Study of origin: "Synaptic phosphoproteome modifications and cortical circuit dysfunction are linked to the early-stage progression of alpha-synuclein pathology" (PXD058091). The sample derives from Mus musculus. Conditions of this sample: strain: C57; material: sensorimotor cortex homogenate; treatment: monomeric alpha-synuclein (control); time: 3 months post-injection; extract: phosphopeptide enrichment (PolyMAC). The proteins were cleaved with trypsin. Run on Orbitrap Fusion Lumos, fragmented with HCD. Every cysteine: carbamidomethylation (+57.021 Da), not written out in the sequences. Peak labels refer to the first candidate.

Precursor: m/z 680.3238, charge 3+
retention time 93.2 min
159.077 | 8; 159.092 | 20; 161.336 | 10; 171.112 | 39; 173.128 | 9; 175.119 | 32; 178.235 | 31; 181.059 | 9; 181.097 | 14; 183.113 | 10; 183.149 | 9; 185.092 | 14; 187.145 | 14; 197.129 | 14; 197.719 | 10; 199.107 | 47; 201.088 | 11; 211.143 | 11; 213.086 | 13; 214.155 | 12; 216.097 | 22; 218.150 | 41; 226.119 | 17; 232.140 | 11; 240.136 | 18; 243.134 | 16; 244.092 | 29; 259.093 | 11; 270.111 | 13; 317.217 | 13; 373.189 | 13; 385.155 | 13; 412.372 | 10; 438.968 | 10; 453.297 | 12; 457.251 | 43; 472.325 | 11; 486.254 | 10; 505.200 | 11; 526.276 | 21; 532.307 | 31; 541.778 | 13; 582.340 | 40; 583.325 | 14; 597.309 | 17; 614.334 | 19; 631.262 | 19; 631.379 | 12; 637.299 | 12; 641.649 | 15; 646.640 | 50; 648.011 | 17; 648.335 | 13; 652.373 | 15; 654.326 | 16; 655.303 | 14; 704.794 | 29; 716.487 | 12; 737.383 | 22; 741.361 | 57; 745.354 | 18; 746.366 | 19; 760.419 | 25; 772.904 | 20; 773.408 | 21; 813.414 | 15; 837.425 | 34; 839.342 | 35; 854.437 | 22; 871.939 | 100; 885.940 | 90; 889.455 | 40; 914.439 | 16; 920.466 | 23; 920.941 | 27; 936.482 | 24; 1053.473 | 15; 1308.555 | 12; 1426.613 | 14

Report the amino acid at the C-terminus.
K, lysine.

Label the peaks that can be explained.
Imm-W = 159.092 | a2 = 171.112 | b2-18 = 181.097 | b2 = 199.107 | y2 = 218.150 | y3 = 317.217 | y5 = 532.307 | b10-18(2+) = 631.262 | y6 = 631.379 | y16(3+) = 646.640 | b11(2+) = 704.794 | y12(2+) = 737.383 | y7 = 760.419 | y13(2+) = 772.904 | y13(2+) M+1 = 773.408 | y14(2+) = 837.425 | y15-98(2+) = 871.939 | y8 = 889.455 | y16-98(2+) = 920.466

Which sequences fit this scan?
{"TPS[Phospho]EAERWLEEVSQVAK": "98%"}